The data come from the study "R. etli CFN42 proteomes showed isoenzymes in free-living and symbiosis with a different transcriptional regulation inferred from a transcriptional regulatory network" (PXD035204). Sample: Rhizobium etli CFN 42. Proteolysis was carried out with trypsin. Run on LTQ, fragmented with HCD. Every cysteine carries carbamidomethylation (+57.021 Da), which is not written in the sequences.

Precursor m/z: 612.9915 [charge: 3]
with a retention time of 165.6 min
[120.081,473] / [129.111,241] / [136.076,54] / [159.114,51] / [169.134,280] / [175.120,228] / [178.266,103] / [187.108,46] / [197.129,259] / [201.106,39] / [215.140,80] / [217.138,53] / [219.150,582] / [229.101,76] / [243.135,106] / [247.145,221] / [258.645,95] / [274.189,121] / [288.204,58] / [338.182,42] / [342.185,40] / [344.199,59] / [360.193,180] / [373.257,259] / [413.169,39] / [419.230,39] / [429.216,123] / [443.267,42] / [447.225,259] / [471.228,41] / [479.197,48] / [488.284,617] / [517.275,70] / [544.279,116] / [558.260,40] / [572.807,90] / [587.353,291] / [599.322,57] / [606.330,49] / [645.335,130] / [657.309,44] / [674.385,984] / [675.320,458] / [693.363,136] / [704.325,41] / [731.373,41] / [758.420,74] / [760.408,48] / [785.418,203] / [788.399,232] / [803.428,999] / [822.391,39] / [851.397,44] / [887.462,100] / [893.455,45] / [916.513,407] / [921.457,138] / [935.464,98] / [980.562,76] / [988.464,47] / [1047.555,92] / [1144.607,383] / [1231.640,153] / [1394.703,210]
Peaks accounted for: 175.120: y1; 274.189: y2; 373.257: y3; 488.284: y4; 587.353: y5; 674.385: y6; 803.428: y7; 916.513: y8; 1047.555: y9; 1144.607: y10; 572.807: y10 2+; 1231.640: y11; 1394.703: y12; 247.145: b2; 344.199: b3; 443.267: b4; 606.330: b5; 693.363: b6; 921.457: b8; 785.418: y7-H2O; 219.150: a2; 159.114: int. SV-CO; 169.134: int. PV-CO; 187.108: int. SV; 197.129: int. PV; 201.106: int. PM-CO; 215.140: int. IE-CO; 229.101: int. PM; 243.135: int. IE; 342.185: int. PMI; 360.193: int. PVY; 429.216: int. SPMI; 447.225: int. PVYS; 471.228: int. PMIE; 479.197: int. YSPM; 544.279: int. PVYSP; 558.260: int. PMIES; 675.320: int. PVYSPM; 120.081: F immonium; 136.076: Y immonium
Putative peptide: VFPVYSPMIESVDVVR (prob. 99%)
Elemental formula: C85H133N19O24S
Error: +1.9 ppm
Backbone bonds with an ion: 14 of 15
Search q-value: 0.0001
Source protein: Large ribosomal subunit protein bL19 (rplS, Q2K379)
Taxon: Rhizobium etli
Order taken from the database: V1-F2
Probably co-isolated: FADQEIFVEIQENVR, charge 3, m/z 612.98; its peaks: 517.275: y4; 645.335: y5; 704.325: b6; 758.420: y6; 851.397: b7; 887.462: y7